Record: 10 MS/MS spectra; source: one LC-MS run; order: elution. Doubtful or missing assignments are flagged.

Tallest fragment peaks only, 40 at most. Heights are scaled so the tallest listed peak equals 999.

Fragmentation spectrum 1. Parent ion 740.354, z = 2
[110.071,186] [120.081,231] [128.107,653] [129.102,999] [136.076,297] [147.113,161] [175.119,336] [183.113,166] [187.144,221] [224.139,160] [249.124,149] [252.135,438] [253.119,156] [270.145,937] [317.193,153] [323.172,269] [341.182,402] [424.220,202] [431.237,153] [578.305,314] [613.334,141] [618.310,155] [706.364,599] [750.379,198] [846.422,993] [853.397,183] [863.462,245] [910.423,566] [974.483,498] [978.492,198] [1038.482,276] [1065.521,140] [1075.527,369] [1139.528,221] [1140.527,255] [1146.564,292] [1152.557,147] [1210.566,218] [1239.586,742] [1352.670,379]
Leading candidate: [+42.0106]-INATQGM[+15.9949]GAFNAAR
Conf.: 60%
Other possibilities: another sequence or form, probability 40%
Peaks accounted for: 120.081 imm F | 128.107 a1 | 175.119 y1 | 252.135 b2-H2O | 253.119 b2-NH3 | 270.145 b2 | 317.193 y3 | 323.172 b3-H2O | 341.182 b3 | 424.220 b4-H2O | 431.237 y4 | 578.305 y5 | 706.364 y7 | 846.422 y9-CH4SO | 853.397 y8 | 910.423 y9 | 974.483 y10-CH4SO | 1038.482 y10 | 1075.527 y11-CH4SO | 1139.528 y11 | 1140.527 y11 isotope | 1146.564 y12-CH4SO | 1210.566 y12

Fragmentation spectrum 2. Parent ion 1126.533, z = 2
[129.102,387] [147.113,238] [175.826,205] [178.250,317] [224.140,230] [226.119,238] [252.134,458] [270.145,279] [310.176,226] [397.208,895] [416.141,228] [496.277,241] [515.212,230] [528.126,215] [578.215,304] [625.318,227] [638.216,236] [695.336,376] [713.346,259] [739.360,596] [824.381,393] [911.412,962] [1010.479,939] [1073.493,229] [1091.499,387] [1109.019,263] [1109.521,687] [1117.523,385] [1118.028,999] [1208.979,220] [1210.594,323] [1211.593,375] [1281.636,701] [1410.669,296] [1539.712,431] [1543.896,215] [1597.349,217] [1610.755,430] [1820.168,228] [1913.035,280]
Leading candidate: [+42.0106]-LNEDKAEEATVVGDNEVSYK
Conf.: 90%
Other possibilities: none close
Modified residues: acetylation on the N-terminus; Intensity explained: 69%
Peaks accounted for: 129.102 y1-H2O | 147.113 y1 | 252.134 b2-H2O | 270.145 b2 | 310.176 y2 | 397.208 y3 | 416.141 internal GDNE | 496.277 y4 | 625.318 y5 | 695.336 b6-H2O | 713.346 b6 | 739.360 y6 | 824.381 b7-H2O | 911.412 y8 | 1010.479 y9 | 1117.523 prec-H2O++ | 1118.028 prec-NH3++ | 1210.594 y11 | 1211.593 y11 isotope | 1281.636 y12 | 1410.669 y13 | 1539.712 y14 | 1610.755 y15

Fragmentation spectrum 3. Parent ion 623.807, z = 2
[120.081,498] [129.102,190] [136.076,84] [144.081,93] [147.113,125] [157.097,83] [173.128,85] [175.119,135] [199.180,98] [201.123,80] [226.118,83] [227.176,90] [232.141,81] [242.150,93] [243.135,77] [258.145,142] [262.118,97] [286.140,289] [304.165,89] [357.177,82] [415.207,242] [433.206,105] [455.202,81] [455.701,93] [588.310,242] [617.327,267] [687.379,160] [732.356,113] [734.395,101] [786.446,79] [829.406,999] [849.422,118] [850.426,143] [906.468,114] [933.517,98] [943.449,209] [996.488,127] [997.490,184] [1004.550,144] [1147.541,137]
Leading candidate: VGFNPDE[+14.0157]EIGR
Conf.: 45%
Other possibilities: VGFNPDEE[+14.0157]IGR, probability 45%
The peaks do not settle the modification site.
Peaks accounted for (first sequence): 120.081 imm F | 129.102 a2 | 157.097 b2 | 175.119 y1 | 232.141 y2 | 243.135 internal EI | 262.118 internal FN | 304.165 b3 | 415.207 y7++ | 617.327 y5 | 732.356 y6 | 829.406 y7 | 943.449 y8 | 1147.541 y10

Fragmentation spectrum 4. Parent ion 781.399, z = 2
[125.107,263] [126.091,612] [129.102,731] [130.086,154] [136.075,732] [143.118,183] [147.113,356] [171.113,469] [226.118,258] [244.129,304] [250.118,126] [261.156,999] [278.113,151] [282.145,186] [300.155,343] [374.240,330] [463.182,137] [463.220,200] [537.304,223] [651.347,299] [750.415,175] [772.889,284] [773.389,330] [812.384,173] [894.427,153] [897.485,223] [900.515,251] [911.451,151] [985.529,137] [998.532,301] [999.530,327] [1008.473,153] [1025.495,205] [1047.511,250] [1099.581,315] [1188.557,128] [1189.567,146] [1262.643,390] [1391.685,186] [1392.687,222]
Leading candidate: [+42.0106]-KEYTTFVNYINK
Conf.: 90%
Other possibilities: none close
Modified residues: acetylation on the N-terminus; Intensity explained: 83%
Peaks accounted for: 129.102 y1-H2O | 130.086 y1-NH3 | 136.075 imm Y | 143.118 a1 | 147.113 y1 | 171.113 b1 | 244.129 y2-NH3 | 250.118 internal NY-CO | 261.156 y2 | 278.113 internal NY | 282.145 b2-H2O | 300.155 b2 | 374.240 y3 | 463.220 b3 | 537.304 y4 | 651.347 y5 | 750.415 y6 | 772.889 prec-NH3++ | 773.389 prec-NH3++ isotope | 812.384 b6 | 894.427 b7-NH3 | 897.485 y7 | 911.451 b7 | 998.532 y8 | 999.530 y8 isotope | 1008.473 b8-NH3 | 1025.495 b8 | 1099.581 y9 | 1188.557 b9 | 1189.567 b9 isotope | 1262.643 y10 | 1391.685 y11 | 1392.687 y11 isotope

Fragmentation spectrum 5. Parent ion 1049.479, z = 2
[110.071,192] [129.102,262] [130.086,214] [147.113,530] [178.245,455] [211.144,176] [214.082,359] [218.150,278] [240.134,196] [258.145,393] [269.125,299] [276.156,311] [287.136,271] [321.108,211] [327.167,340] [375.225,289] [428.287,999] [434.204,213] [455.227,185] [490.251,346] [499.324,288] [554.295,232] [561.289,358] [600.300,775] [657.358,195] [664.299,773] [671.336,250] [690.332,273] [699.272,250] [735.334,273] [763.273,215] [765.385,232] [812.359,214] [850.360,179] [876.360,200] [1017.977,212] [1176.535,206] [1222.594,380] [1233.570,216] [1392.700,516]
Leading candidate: [+42.0106]-YDTM[+15.9949]HGIFNGTIEADVEK
Conf.: 80%
Other possibilities: another sequence or form, probability 20%
Peaks accounted for: 110.071 imm H | 129.102 y1-H2O | 130.086 y1-NH3 | 147.113 y1 | 258.145 y2-H2O | 276.156 y2 | 321.108 b2 | 375.225 y3 | 490.251 y4 | 561.289 y5 | 690.332 y6 | 699.272 b6-CH4SO | 763.273 b6 | 765.385 y14++ | 812.359 b7-CH4SO | 876.360 b7 | 1222.594 y11 | 1392.700 y13

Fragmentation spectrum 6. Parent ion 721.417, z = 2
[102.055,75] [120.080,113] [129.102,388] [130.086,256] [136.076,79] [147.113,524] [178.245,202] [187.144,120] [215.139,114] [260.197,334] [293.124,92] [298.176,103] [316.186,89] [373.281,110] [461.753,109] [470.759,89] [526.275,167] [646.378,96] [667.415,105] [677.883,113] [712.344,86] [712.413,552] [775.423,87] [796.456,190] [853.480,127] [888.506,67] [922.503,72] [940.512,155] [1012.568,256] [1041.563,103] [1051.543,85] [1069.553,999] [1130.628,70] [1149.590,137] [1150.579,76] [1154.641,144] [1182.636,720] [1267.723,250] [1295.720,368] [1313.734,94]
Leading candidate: [+42.0106]-IRELLEGSELIK
Conf.: 60%
Other possibilities: another sequence or form, probability 40%
Peaks accounted for: 102.055 imm E | 129.102 y1-H2O | 130.086 y1-NH3 | 147.113 y1 | 260.197 y2 | 373.281 y3 | 461.753 b8-H2O++ | 470.759 b8++ | 526.275 b9-H2O++ | 646.378 y6 | 667.415 b5 | 712.413 prec-H2O++ | 775.423 y7 | 796.456 b6 | 853.480 b7 | 888.506 y8 | 922.503 b8-H2O | 940.512 b8 | 1041.563 a9 | 1051.543 b9-H2O | 1069.553 b9 | 1130.628 y10 | 1154.641 a10 | 1182.636 b10 | 1267.723 a11 | 1295.720 b11

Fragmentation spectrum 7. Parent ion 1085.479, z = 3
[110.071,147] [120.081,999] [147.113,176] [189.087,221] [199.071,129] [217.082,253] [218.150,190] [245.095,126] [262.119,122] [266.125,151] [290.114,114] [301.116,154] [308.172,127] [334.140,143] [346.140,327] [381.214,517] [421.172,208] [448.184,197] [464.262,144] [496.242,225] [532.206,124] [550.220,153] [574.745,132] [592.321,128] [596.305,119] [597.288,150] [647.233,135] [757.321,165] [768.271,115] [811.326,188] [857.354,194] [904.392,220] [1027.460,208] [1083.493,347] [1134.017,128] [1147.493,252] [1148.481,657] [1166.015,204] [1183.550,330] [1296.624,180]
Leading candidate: DTFGENFIGVGIHQFNQSDPM[+15.9949]FC[+57.0215]TN[+0.9840]YAK
Conf.: 85%
Other possibilities: another sequence or form, probability 15%
Modified residues: oxidation on M21, carbamidomethylation on C23 and deamidation on N25; Intensity explained: 77%
Peaks accounted for: 110.071 imm H | 120.081 imm F | 147.113 y1 | 189.087 a2 | 199.071 b2-H2O | 217.082 b2 | 218.150 y2 | 245.095 internal PM[+15.9949] | 262.119 internal NF | 266.125 internal HQ | 301.116 internal GEN | 308.172 internal GIH | 334.140 internal FGE | 346.140 b3-H2O | 381.214 y3 | 421.172 b4 | 448.184 internal FGEN | 496.242 y4 | 532.206 b5-H2O | 550.220 b5 | 574.745 y9++ | 597.288 y5 | 647.233 b6-NH3 | 757.321 y6 | 768.271 internal PM[+15.9949]FC[+57.0215]TN[+0.9840] | 811.326 b7 | 904.392 y7 | 1134.017 y20-CH4SO++ | 1148.481 y9 | 1166.015 y20++

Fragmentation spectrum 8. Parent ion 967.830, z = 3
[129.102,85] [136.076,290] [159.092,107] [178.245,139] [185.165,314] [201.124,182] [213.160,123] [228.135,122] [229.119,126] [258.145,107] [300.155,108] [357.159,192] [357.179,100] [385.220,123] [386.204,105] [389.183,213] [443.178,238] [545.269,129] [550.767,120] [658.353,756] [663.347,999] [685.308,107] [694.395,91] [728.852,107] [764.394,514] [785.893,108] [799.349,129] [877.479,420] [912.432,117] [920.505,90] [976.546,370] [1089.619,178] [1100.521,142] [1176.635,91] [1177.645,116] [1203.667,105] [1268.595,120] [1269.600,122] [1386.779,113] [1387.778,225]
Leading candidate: SSAK[+57.0215]NIPTEDLENLENLVLTPYQQK
Conf.: 25%
Other possibilities: [+57.0215]-SSAKNIPTEDLENLENLVLTPYQQK, probability 10%; another sequence or form, probability 65%
The peaks do not settle the modification site.
Peaks accounted for (first sequence): 129.102 y1-H2O | 136.076 imm Y | 185.165 internal LV-CO | 201.124 internal DL-CO | 213.160 internal LV | 228.135 internal NI | 229.119 internal DL | 258.145 y2-NH3 | 357.179 internal LEN | 385.220 y3-H2O | 386.204 y3-NH3 | 389.183 internal PYQ | 443.178 internal PTED | 545.269 b5 | 550.767 b10++ | 658.353 b6 | 663.347 y5 | 685.308 internal PTEDLE | 728.852 b13++ | 764.394 y6 | 877.479 y7 | 976.546 y8 | 1100.521 b10 | 1203.667 y10

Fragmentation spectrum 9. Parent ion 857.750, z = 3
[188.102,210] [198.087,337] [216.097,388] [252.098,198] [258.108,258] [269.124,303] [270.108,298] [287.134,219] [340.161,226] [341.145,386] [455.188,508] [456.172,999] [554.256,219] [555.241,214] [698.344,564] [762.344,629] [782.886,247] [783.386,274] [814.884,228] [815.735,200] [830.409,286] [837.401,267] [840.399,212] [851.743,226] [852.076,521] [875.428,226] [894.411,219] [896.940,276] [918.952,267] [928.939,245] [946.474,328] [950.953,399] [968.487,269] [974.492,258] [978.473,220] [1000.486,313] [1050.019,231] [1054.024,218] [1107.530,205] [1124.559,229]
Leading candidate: QSAADVVLDITPTAIYLPQM[+15.9949]GGEK, carrying a calcium ion in place of two protons (+37.947 Da) at an undetermined site
Conf.: 35%
Other possibilities: another sequence or form, probability 65%
Peaks accounted for: 188.102 a2 | 198.087 b2-H2O | 216.097 b2 | 258.108 internal AAD | 270.108 b3-NH3 | 287.134 b3 | 340.161 b4-H2O | 341.145 b4-NH3 | 455.188 b5-H2O | 456.172 b5-NH3 | 554.256 b6-H2O | 555.241 b6-NH3 | 698.344 y7-CH4SO | 762.344 y7 | 851.743 prec-H2O+++ | 852.076 prec-NH3+++ | 875.428 y8 | 894.411 y16++ | 918.952 y17-CH4SO++ | 950.953 y17++ | 968.487 y18-CH4SO++ | 974.492 y9-CH4SO | 1000.486 y18++ | 1050.019 y19++ | 1107.530 y20++

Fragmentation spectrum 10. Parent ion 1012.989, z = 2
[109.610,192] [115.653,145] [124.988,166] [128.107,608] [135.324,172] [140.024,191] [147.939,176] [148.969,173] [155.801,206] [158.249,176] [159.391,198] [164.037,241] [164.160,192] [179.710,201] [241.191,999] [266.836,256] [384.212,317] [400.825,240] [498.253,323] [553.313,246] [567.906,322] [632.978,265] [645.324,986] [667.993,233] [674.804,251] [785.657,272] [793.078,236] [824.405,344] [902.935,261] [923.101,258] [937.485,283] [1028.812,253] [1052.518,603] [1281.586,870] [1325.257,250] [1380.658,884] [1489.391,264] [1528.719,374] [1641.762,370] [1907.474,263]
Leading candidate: [+42.0106]-LIDNFVNDDLSNWYVR
Conf.: 40%
Other possibilities: another sequence or form, probability 60%
Peaks accounted for: 128.107 a1 | 241.191 a2 | 384.212 b3 | 498.253 b4 | 645.324 b5 | 824.405 y6 | 937.485 y7 | 1052.518 y8 | 1281.586 y10 | 1380.658 y11 | 1641.762 y13

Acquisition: The sample was sourced from Prevotella intermedia ATCC 25611 = DSM 20706. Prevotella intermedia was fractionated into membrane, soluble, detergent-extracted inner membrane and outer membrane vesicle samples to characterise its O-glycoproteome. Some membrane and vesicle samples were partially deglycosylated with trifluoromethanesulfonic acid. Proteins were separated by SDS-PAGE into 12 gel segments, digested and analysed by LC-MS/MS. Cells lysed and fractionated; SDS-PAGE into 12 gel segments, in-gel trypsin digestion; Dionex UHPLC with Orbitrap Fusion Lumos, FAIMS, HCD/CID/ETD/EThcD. Experimental condition: strain: ATCC 25611. Digested with trypsin. The experiment used Orbitrap Fusion Lumos as its mass spectrometer.